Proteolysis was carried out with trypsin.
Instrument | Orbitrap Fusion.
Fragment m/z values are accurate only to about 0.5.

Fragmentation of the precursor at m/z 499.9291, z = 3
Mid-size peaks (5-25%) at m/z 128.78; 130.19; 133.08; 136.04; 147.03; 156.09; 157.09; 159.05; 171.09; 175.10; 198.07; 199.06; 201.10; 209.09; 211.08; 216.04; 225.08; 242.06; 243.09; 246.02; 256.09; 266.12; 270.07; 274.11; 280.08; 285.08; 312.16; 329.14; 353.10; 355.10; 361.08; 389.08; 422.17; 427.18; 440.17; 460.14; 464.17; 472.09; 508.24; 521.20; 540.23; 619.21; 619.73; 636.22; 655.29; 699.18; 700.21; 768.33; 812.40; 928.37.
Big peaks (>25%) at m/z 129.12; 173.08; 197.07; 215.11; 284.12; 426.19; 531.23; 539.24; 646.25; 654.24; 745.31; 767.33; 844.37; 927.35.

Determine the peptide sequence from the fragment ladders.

The uncharged mass of the precursor at m/z 499.9291 (3+) is 1496.765 Da.

y ions read from the C-terminal end; the starting point is water plus a proton (19.018):
y1 147.03: +128.01 = K/Q
y2 284.12: +137.09 = H
y3 355.10: +70.98 = A
y4 426.19: +71.09 = A
y5 539.24: +113.05 = L/I
y6 654.24: +115.00 = D
y7 767.33: +113.09 = L/I
y8 927.35: +160.02 = C(+57.02)
Final y -> MH+: 570.42 = residues not identified by this step

b fragments, read from the N-terminus, starting with one proton (1.007):
b2 243.09: +242.08 = a gap that could be E + L/I, or K/Q + N
b? 844.37: +601.28 = residues not identified by this step

From b 243.09, y 927.35 and the neutral mass: 328.34 = residues not identified by this step

Combined: (242.08 Da)(328.34 Da)C(+57.02)LDLAAH(K/Q). These steps give only the mass of each gap. L stands for leucine or isoleucine, which have the same mass.

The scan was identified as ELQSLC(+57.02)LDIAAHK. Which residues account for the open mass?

Gap 242.08 -> EL (242.127)
Gap 328.34 -> QSL (328.175)
Whole peptide: calculated 1496.766 Da, measured 1496.765.

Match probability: 0.99
Matched peaks: y1 147.03, y2 284.12, y3 355.10, y4 426.19, y5 539.24, y5++ 270.07, y6 654.24, y7 767.33, y8 927.35, y8++ 464.17, b2 243.09, b7 844.37, y2-H2O 266.12, y6-H2O 636.22, b2-H2O 225.08, b3-H2O 353.10, b4-H2O 440.17, a2 215.11, y4 isotope 427.18, y5 isotope 540.23, y6 isotope 655.29, y7 isotope 768.33, y8 isotope 928.37